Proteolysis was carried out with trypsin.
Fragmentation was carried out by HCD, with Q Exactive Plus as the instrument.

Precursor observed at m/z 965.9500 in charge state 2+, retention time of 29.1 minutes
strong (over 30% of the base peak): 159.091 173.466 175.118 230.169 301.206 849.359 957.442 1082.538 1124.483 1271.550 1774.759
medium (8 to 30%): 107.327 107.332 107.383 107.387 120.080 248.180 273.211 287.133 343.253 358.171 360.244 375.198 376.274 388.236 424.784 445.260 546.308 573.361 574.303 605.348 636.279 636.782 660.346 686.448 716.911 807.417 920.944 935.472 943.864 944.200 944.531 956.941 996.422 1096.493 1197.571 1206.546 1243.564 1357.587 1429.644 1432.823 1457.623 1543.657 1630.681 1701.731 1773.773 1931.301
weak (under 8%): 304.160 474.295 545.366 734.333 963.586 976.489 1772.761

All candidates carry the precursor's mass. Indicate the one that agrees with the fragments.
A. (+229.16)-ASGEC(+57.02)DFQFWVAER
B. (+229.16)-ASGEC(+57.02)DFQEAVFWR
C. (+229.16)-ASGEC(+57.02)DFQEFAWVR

A: (+229.16)-ASGEC(+57.02)DFQFWVAER. A count of matched b and y ions gives 21 for A, 16 for B and 16 for C.

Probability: 99%
Ions assigned: y1 175.118; y2 304.160; y3 375.198; y5 660.346; y6 807.417; y7 935.472; y8 1082.538; y9 1197.571; y10 1357.587; y12 1543.657; y13 1630.681; b1 301.206; b2 388.236; b3 445.260; b4 574.303; b5 734.333; b6 849.359; b7 996.422; b8 1124.483; b9 1271.550; b10 1457.623; y2-NH3 287.133; y3-NH3 358.171; a1 273.211; a2 360.244; a4 546.308; a8 1096.493; a9 1243.564; a10 1429.644; parent-H2O^2+ 956.941; parent-NH3^2+ 957.442; imm F 120.080; imm W 159.091; intact tag 230.169